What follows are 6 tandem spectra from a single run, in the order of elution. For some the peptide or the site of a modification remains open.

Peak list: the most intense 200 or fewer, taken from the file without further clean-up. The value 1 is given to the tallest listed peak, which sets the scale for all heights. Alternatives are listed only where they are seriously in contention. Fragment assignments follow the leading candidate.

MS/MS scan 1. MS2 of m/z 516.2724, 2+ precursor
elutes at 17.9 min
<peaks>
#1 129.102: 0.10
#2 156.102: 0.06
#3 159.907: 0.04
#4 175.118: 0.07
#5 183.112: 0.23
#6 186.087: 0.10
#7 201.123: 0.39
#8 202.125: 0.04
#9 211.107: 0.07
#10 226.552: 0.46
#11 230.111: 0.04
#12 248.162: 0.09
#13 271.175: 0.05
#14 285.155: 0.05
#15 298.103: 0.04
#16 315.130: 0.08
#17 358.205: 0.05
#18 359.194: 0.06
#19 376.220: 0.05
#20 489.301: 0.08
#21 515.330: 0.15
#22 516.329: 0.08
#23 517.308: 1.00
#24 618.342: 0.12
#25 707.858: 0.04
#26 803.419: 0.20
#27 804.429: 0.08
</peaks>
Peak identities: none made
Candidates: unassigned

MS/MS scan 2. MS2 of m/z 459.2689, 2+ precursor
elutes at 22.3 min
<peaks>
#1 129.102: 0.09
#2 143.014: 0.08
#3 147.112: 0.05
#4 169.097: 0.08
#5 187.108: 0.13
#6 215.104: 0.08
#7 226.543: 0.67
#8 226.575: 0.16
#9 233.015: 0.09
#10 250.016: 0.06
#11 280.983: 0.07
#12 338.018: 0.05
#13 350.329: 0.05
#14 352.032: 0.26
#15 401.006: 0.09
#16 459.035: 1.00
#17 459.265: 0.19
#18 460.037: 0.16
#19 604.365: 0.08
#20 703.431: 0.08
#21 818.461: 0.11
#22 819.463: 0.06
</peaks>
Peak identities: none made
Candidates: unassigned

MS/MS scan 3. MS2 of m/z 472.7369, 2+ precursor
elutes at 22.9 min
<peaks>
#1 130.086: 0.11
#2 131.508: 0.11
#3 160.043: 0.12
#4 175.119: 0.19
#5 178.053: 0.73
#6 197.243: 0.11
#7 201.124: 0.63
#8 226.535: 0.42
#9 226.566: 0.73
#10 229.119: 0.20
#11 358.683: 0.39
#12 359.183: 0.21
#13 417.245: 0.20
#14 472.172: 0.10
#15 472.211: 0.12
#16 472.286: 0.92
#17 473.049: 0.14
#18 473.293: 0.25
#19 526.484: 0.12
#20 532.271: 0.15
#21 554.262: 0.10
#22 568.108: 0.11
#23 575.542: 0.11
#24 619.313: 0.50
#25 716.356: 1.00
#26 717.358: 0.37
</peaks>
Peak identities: none made
Candidates: unknown

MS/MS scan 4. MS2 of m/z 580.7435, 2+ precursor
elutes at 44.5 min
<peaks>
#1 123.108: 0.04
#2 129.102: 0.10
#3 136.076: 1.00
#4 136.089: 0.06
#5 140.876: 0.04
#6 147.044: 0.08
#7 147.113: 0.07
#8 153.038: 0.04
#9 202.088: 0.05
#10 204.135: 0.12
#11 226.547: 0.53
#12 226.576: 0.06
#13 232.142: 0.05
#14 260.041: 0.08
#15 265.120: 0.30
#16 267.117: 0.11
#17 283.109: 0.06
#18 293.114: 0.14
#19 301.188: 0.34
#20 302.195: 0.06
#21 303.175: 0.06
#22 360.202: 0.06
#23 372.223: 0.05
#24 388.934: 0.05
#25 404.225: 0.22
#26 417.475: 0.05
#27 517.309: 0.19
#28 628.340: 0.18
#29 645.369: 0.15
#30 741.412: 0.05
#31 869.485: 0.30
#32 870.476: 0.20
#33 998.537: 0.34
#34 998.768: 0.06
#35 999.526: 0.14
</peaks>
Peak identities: none made
Candidates: unknown

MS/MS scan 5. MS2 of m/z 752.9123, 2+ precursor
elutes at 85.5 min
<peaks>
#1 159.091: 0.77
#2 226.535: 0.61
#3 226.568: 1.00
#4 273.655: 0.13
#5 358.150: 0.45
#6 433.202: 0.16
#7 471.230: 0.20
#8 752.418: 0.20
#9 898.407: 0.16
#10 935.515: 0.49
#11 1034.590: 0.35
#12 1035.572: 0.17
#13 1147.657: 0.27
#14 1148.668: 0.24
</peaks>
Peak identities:
m/z 935.515: y8
m/z 1034.590: y9
m/z 1147.657: y10
m/z 358.150: b3
m/z 471.230: b4
m/z 159.091: W immonium
m/z 1148.668: y10 M+1
Candidates:
1. NGWLVGIIDFDKK [fairly confident, 90%]
Share of listed intensity explained: 53%

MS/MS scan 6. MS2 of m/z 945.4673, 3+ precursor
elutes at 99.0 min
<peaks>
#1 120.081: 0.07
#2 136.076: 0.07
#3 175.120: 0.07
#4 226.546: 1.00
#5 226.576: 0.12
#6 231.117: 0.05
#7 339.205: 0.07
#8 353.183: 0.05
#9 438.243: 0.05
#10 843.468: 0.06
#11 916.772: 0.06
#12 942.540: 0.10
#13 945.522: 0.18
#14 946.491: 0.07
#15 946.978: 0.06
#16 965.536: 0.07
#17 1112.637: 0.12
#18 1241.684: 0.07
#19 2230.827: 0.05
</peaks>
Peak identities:
m/z 175.120: y1
m/z 843.468: y7
m/z 942.540: y8
m/z 1112.637: y10
m/z 1241.684: y11
m/z 231.117: b2
m/z 339.205: int. PLQ
m/z 120.081: F immonium
m/z 136.076: Y immonium
Candidates:
1. MVEFAGYYMPLQYEGIVNEVNLVR [fairly confident, 90%]
Share of listed intensity explained: 28%

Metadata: Taxonomy: Fervidobacterium gondwanense DSM 13020. Proteins extracted by bead-beating, short SDS-PAGE migration, single band excised, cysteine alkylation, trypsin digestion; peptides analysed on Orbitrap Exploris 480 in data-dependent mode; spectral counting quantification. Proteolysis: trypsin. MS instrument: Orbitrap Exploris 480.